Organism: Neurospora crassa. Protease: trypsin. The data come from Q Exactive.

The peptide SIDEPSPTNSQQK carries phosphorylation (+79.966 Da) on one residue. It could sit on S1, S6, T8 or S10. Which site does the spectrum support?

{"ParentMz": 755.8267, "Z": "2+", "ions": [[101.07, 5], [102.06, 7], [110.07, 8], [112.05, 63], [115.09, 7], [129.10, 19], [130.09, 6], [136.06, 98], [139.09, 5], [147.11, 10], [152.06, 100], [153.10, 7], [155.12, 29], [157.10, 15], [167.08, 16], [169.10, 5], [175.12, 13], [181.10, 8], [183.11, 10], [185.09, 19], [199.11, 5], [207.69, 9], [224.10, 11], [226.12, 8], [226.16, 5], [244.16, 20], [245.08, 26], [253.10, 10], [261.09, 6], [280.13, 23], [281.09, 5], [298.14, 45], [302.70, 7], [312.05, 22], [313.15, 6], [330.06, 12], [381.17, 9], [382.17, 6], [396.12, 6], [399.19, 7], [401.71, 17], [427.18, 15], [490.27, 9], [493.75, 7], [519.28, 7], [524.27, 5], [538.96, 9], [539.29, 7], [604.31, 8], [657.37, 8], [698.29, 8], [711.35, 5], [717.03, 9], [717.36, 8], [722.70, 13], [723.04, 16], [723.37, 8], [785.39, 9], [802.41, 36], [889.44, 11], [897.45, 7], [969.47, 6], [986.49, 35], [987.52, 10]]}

S1, not S6, is consistent with y9++ at 493.75, y8 at 889.44 and y9 at 986.49. Looking at y7++ at 401.71, y7 at 802.41 and y9 at 986.49, the match is with S1, not with T8. y7++ at 401.71, y7 at 802.41 and y9 at 986.49 can be explained by S1 but not by S10. Modified at S1: S[Phospho]IDEPSPTNSQQK.

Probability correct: 99%
Ions assigned: 101.07 imm Q, 102.06 imm E, 129.10 y1-H2O, 130.09 y1-NH3, 147.11 y1, 183.11 b2-H3PO4, 253.10 a2, 281.09 b2, 298.14 b3-H3PO4, 313.15 internal PTN, 396.12 b3, 401.71 y7++, 427.18 b4-H3PO4, 490.27 y4, 493.75 y9++, 604.31 y5, 785.39 y7-NH3, 802.41 y7, 889.44 y8, 969.47 y9-NH3, 986.49 y9